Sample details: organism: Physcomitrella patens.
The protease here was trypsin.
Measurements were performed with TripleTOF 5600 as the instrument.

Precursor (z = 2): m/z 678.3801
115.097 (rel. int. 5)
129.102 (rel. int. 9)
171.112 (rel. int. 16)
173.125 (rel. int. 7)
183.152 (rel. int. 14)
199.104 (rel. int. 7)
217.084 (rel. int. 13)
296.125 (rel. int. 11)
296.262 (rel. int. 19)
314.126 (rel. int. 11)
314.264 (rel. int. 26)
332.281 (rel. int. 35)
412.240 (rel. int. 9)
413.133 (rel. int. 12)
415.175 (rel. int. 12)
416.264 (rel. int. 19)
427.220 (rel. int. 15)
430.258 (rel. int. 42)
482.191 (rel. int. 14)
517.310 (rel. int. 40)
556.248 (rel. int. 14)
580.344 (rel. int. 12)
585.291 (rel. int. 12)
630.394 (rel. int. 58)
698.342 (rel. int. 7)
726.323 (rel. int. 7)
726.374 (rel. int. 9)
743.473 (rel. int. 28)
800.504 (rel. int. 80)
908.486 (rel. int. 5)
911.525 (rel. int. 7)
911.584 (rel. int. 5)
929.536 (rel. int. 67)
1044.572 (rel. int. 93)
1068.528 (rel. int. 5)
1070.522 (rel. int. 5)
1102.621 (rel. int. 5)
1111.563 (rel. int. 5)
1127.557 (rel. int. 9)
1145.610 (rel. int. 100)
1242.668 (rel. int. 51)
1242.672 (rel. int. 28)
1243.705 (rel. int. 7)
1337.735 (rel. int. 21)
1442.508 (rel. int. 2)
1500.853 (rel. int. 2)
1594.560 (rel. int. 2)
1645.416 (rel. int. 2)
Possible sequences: {"LPTDEGLLTQIR": 0.99}
PTMs: none
Precursor mass error: +0.0 ppm
Intensity explained: 62%
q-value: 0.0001
Stretches of unproven order: Q10-R12
Peaks accounted for:
416.264: y3
517.310: y4
630.394: y5
743.473: y6
800.504: y7
929.536: y8
1044.572: y9
1145.610: y10
1242.668: y11
427.220: b4
726.374: b7
911.525: y8-H2O
183.152: a2
171.112: GL internal
217.084: TD internal